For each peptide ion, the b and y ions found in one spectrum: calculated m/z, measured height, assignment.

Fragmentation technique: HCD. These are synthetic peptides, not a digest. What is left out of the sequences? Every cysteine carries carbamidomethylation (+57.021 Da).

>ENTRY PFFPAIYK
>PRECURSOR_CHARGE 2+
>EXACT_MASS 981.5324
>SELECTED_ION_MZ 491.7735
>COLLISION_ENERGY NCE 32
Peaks
147.113; 31 = y1 | 245.128; 94 = b2 | 296.179; 3 = y5^2 | 310.176; 48 = y2 | 392.197; 23 = b3 |
423.260; 17 = y3 | 489.250; 3 = b4 | 494.297; 9 = y4 | 560.287; 15 = b5 | 591.350; 96 = y5 |
673.371; 9 = b6 | 738.419; 100 = y6 | 885.487; 57 = y7

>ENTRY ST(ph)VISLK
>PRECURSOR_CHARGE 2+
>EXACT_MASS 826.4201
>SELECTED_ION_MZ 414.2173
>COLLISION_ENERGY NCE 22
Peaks
147.113; 29 = y1 | 260.197; 9 = y2 | 269.053; 23 = b2 | 280.194; 3 = y5^2 | 347.229; 50 = y3 |
368.122; 5 = b3 | 460.313; 100 = y4 | 481.206; 3 = b4 | 559.381; 89 = y5 | 740.395; 6 = y6

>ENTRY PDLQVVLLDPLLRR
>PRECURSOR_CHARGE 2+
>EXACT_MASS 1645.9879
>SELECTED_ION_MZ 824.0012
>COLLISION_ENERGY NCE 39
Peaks
175.119; 38 = y1 | 213.087; 51 = b2 | 326.171; 33 = b3 | 331.220; 2 = y2 | 444.304; 1 = y3 |
454.230; 52 = b4 | 547.856; 2 = y9^2 | 553.298; 37 = b5 | 597.390; 2 = y10^2 | 652.366; 17 = b6 |
654.441; 100 = y5 | 661.419; 2 = y11^2 | 717.961; 24 = y12^2 | 765.451; 4 = b7 | 769.468; 4 = y6 |
775.475; 2 = y13^2 | 878.535; 1 = b8 | 882.552; 4 = y7 | 993.562; 3 = b9 | 995.636; 7 = y8 |
1094.704; 7 = y9 | 1193.773; 5 = y10 | 1321.831; 2 = y11 | 1472.884; 1 = b13

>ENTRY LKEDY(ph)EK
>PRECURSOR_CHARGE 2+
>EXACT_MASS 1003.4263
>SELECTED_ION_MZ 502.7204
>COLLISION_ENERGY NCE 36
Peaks
147.113; 29 = y1 | 242.186; 18 = b2 | 276.155; 7 = y2 | 371.229; 7 = b3 | 446.178; 100 = y6^2 |
519.185; 46 = y3 | 634.212; 59 = y4 | 763.255; 97 = y5 | 891.350; 38 = y6

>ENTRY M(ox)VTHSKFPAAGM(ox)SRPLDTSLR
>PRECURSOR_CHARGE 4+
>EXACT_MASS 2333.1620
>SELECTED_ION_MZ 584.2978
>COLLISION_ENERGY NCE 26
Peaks
247.111; 8 = b2 | 424.210; 23 = b7^2 | 472.737; 8 = b8^2 | 476.283; 8 = y4 | 496.593; 100 = y14^3 |
508.255; 12 = b9^2 | 543.774; 4 = b10^2 | 545.615; 15 = y15^3 | 624.822; 19 = y11^2 | 660.340; 35 = y12^2 |
663.011; 12 = y18^3 | 695.859; 27 = y13^2 | 696.693; 23 = y19^3 | 700.345; 12 = b6 | 744.385; 69 = y14^2 |
817.920; 8 = y15^2 | 847.413; 15 = b7

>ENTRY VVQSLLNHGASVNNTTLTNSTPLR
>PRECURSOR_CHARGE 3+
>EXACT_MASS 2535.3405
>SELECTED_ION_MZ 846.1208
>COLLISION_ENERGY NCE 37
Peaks
175.119; 30 = y1 | 199.144; 28 = b2 | 287.171; 2 = y5^2 | 288.203; 3 = y2 | 327.203; 18 = b3 |
385.256; 45 = y3 | 414.235; 6 = b4 | 486.303; 16 = y4 | 527.319; 3 = b5 | 573.336; 29 = y5 |
687.378; 48 = y6 | 717.378; 2 = b14^2 | 788.426; 100 = y7 | 823.429; 3 = y16^2 | 874.968; 3 = b17^2 |
891.505; 9 = b8 | 891.958; 3 = y17^2 | 901.510; 65 = y8 | 948.526; 9 = b9 | 1002.558; 64 = y9 |
1019.563; 16 = b10 | 1103.605; 23 = y10 | 1105.580; 6 = y21^2 | 1106.595; 15 = b11 | 1169.609; 3 = y22^2 |
1205.664; 4 = b12 | 1217.648; 14 = y11 | 1319.707; 10 = b13 | 1331.691; 16 = y12 | 1430.760; 4 = y13 |
1433.750; 7 = b14 | 1517.792; 7 = y14 | 1645.850; 6 = y16

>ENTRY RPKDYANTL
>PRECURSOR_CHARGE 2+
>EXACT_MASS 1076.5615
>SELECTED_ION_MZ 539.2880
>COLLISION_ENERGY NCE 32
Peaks
132.102; 21 = y1 | 233.150; 65 = y2 | 254.161; 20 = b2 | 330.677; 4 = b5^2 | 347.193; 5 = y3 |
366.195; 13 = b6^2 | 382.256; 6 = b3 | 423.217; 16 = b7^2 | 473.741; 27 = b8^2 | 497.283; 42 = b4 |
660.346; 19 = b5 | 731.383; 73 = b6 | 824.415; 3 = y7 | 845.426; 100 = b7 | 946.474; 13 = b8

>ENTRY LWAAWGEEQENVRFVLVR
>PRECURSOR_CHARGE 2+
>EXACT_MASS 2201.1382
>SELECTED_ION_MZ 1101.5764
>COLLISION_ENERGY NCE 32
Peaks
175.119; 100 = y1 | 274.187; 9 = y2 | 300.171; 43 = b2 | 371.208; 51 = b3 | 387.271; 14 = y3 |
442.245; 28 = b4 | 486.340; 8 = y4 | 628.324; 18 = b5 | 630.365; 46 = y10^2 | 633.408; 18 = y5 |
685.346; 9 = b6 | 694.886; 54 = y11^2 | 787.918; 14 = y13^2 | 880.958; 19 = y14^2 | 916.476; 26 = y15^2 |
943.431; 12 = b8 | 951.995; 45 = y16^2 | 1002.621; 21 = y8 | 1045.034; 25 = y17^2 | 1259.722; 10 = y10 |
1569.745; 12 = b13 | 1574.828; 7 = y13 | 1760.908; 7 = y14 | 1928.965; 9 = b16

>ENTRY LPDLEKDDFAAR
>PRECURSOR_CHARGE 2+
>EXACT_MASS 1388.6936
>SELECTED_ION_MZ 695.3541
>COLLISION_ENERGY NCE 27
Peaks
175.119; 5 = y1 | 211.144; 3 = b2 | 246.156; 1 = y2 | 317.193; 2 = y3 | 326.171; 15 = b3 |
411.709; 2 = y7^2 | 439.255; 5 = b4 | 464.262; 13 = y4 | 476.230; 1 = y8^2 | 532.772; 11 = y9^2 |
568.298; 8 = b5 | 579.289; 8 = y5 | 590.286; 16 = y10^2 | 638.812; 100 = y11^2 | 694.315; 14 = y6 |
811.420; 2 = b7 | 822.410; 20 = y7 | 926.447; 5 = b8 | 951.453; 16 = y8 | 1064.537; 9 = y9 |
1179.564; 15 = y10 | 1276.617; 4 = y11

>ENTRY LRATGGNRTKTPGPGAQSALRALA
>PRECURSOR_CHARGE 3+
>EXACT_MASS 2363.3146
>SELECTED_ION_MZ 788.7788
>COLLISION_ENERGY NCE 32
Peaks
270.192; 23 = b2 | 413.736; 36 = b8^2 | 464.260; 9 = b9^2 | 527.804; 14 = y11^2 | 528.307; 27 = b10^2 |
556.320; 18 = b6 | 578.831; 14 = b11^2 | 604.841; 64 = y13^2 | 655.868; 23 = b13^2 | 701.430; 14 = y7 |
768.424; 41 = b16^2 | 829.489; 9 = y8 | 832.453; 18 = b17^2 | 847.987; 14 = y17^2 | 911.488; 23 = b19^2 |
957.548; 9 = y10 | 962.030; 18 = y20^2 | 968.030; 14 = b20^2 | 1012.553; 23 = y21^2 | 1048.072; 100 = y22^2 |
1054.600; 18 = y11 | 1111.622; 18 = y12 | 1208.675; 55 = y13 | 1309.722; 14 = y14

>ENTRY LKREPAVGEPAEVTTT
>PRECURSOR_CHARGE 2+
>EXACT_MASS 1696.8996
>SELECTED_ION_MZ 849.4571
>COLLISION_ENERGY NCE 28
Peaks
221.113; 17 = y2 | 322.161; 11 = y3 | 398.287; 6 = b3 | 421.229; 3 = y4 | 490.780; 11 = b9^2 |
527.330; 9 = b4 | 539.306; 9 = b10^2 | 574.825; 23 = b11^2 | 639.346; 100 = b12^2 | 688.880; 97 = b13^2 |
695.420; 9 = b6 | 718.362; 31 = y7 | 739.404; 66 = b14^2 | 789.928; 43 = b15^2 | 794.488; 29 = b7 |
851.510; 9 = b8 | 904.426; 3 = y9 | 980.552; 83 = b9 | 1148.642; 11 = b11 | 1171.584; 3 = y12 |
1277.685; 29 = b12 | 1376.753; 26 = b13 | 1456.728; 3 = y14 | 1477.801; 6 = b14